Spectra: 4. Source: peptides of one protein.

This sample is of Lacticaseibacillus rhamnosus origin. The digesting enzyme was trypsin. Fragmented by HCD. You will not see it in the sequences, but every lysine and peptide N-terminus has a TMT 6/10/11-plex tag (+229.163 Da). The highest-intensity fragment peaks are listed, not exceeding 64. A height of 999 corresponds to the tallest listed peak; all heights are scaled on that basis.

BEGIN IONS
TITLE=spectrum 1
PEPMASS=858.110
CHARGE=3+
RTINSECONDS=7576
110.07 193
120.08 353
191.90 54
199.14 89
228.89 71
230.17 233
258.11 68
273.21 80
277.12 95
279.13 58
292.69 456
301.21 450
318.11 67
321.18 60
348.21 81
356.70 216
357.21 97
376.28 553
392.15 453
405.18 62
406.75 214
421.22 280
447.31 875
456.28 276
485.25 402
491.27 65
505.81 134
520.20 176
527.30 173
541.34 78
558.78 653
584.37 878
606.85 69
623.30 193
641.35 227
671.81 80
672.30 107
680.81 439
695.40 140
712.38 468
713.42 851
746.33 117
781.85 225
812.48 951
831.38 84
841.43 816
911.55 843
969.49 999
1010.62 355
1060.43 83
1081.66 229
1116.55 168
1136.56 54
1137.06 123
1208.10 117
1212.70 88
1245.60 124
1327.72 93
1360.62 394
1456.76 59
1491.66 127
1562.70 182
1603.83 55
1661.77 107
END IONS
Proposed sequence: APENAEQFEDMAVVVEHAK
P(correct): 99%
Peaks accounted for: b(7) = 969.49, y(5) = 812.48, y(3) = 584.37, y(2) = 447.31, y(4) = 713.42, y(6) = 911.55, b(6) = 841.43, y(1) = 376.28, b(5) = 712.38, y(3)(2+) = 292.69, FED internal = 392.15, b(1) = 301.21, b(10) = 1360.62, y(7) = 1010.62, immonium F = 120.08, y(6)(2+) = 456.28, intact tag = 230.17, y(8) = 1081.66, b(4) = 641.35, y(5)(2+) = 406.75, immonium H = 110.07, b(12) = 1562.70, QFED internal = 520.20, b(3) = 527.30, b(8) = 1116.55, y(4)-H2O = 695.40, y(7)(2+) = 505.81, b(11) = 1491.66, b(9) = 1245.60, y(18)(2+) 13C = 1137.06, b(13) = 1661.77, y(4)(2+) = 357.21, FE internal = 277.12, y(10) = 1327.72, VV internal = 199.14, y(9) = 1212.70, y(4)-H2O(2+) = 348.21, a(1) = 273.21, y(8)(2+) = 541.34, y(9)(2+) = 606.85, EQ internal = 258.11, DMA internal = 318.11, EQF internal = 405.18, y(11) = 1456.76, y(12) = 1603.83, y(18)(2+) = 1136.56

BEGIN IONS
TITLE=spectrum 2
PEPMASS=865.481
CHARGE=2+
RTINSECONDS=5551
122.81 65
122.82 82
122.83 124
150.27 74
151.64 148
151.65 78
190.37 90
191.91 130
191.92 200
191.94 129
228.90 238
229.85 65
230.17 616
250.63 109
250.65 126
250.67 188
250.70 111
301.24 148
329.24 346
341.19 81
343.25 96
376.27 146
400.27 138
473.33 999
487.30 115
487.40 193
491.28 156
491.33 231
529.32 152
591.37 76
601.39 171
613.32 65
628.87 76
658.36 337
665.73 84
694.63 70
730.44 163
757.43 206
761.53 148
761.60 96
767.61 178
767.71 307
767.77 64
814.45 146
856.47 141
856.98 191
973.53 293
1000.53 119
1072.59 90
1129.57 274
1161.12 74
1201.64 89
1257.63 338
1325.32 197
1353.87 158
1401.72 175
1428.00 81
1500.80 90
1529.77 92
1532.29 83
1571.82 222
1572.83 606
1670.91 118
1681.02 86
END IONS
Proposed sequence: VAEEVGWEQPK
P(correct): 99%
Peaks accounted for: y(2) = 473.33, intact tag = 230.17, b(1) = 329.24, b(9) = 1257.63, b(4) = 658.36, y(6) = 973.53, b(8) = 1129.57, b(5) = 757.43, precursor-H2O(2+) 13C = 856.98, y(10) = 1401.72, y(3) = 601.39, y(4) = 730.44, b(3) = 529.32, a(1) = 301.24, y(1) = 376.27, b(6) = 814.45, precursor-H2O(2+) = 856.47, b(2) = 400.27, b(7) = 1000.53, y(7) = 1072.59, y(8) = 1201.64

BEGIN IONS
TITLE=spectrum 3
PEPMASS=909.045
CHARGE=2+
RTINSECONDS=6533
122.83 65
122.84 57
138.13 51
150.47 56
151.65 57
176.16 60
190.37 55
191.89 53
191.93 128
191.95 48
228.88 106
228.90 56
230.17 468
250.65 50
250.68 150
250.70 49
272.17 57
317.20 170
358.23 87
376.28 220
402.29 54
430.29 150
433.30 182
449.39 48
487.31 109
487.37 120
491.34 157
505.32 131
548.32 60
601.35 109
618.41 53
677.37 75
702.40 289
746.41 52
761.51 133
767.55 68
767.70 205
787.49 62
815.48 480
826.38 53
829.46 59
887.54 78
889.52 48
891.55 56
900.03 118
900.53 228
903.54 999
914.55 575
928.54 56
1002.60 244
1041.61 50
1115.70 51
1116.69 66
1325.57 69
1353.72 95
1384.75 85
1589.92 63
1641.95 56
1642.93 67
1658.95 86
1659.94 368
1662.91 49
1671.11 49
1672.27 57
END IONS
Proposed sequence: SLGNTIVPSTIEK
P(correct): 99%
Peaks accounted for: y(6) = 903.54, b(7) = 914.55, b(6) = 815.48, intact tag = 230.17, b(5) = 702.40, y(7) = 1002.60, precursor-NH3(2+) = 900.53, y(1) = 376.28, b(1) = 317.20, b(2) = 430.29, y(2) = 505.32, b(4) = 601.35, b(3) = 487.31, a(6) = 787.49, a(2) = 402.29, y(3) = 618.41, y(8) = 1115.70

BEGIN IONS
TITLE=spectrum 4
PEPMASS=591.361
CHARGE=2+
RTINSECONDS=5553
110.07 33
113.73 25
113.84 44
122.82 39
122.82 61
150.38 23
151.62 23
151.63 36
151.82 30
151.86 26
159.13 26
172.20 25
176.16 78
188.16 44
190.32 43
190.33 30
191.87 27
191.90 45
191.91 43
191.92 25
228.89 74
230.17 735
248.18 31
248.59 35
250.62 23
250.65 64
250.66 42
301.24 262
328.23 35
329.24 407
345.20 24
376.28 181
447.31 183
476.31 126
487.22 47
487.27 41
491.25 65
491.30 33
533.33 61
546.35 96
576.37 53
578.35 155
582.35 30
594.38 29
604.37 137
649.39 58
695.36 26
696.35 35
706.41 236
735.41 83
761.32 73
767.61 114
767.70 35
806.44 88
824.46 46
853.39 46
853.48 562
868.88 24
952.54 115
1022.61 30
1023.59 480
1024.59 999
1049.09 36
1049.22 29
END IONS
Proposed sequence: VFGAMAK
P(correct): 99%
Peaks accounted for: intact tag = 230.17, y(6) = 853.48, b(1) = 329.24, a(1) = 301.24, y(5) = 706.41, y(2) = 447.31, y(1) = 376.28, y(3) = 578.35, b(4) = 604.37, b(2) = 476.31, b(6) = 806.44, b(5) = 735.41, b(3) = 533.33, y(4) = 649.39, a(4) = 576.37, precursor-H2O(2+) = 582.35, y(5)-NH3(2+) = 345.20

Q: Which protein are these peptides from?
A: Isoleucine--tRNA ligase (ileS, A0AAP8J2S6).

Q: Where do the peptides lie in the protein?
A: VFGAMAK (166-172), VAEEVGWEQPK (271-281), SLGNTIVPSTIEK (597-609), APENAEQFEDMAVVVEHAK (865-883).

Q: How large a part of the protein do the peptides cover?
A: 5% of the protein: 50 of 928 residues.